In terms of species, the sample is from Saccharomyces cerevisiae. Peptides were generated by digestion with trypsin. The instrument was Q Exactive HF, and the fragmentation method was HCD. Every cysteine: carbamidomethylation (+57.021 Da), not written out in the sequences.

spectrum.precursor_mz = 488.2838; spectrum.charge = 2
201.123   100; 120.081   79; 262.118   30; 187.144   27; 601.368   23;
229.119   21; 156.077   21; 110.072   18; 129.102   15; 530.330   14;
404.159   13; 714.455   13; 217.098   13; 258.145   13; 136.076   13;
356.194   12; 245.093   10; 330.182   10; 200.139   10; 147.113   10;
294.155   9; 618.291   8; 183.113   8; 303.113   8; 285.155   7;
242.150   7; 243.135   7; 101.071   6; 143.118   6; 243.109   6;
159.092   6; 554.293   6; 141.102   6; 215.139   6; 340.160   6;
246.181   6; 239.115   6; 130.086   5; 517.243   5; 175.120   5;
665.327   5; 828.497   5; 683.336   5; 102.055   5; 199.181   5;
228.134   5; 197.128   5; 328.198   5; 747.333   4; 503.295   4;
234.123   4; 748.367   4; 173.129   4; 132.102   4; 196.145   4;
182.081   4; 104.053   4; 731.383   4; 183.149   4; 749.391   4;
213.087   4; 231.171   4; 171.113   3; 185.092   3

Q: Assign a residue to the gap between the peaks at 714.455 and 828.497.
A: The gap is 114.042, which matches asparagine (N), residue mass 114.043.

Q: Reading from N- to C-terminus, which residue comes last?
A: Lysine [K].

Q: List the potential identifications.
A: FNIAGNLVK
Probability: 99%

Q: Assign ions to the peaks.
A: 147.11 -> y(1), 246.18 -> y(2), 530.33 -> y(5), 601.37 -> y(6), 714.46 -> y(7), 828.50 -> y(8), 262.12 -> b(2), 129.10 -> y(1)-H2O, 130.09 -> y(1)-NH3, 245.09 -> b(2)-NH3, 234.12 -> a(2), 242.15 -> IAG internal, 243.11 -> AGN internal, 285.16 -> GNL internal, 356.19 -> NIAG internal, 120.08 -> immonium F

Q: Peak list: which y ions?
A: y1, y2, y5, y6, y7 and y8.

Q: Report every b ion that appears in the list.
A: b2.

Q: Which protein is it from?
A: Eukaryotic translation initiation factor 3 subunit B (PRT1, P06103), residues 640 to 648.

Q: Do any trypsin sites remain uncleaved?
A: Count: 0.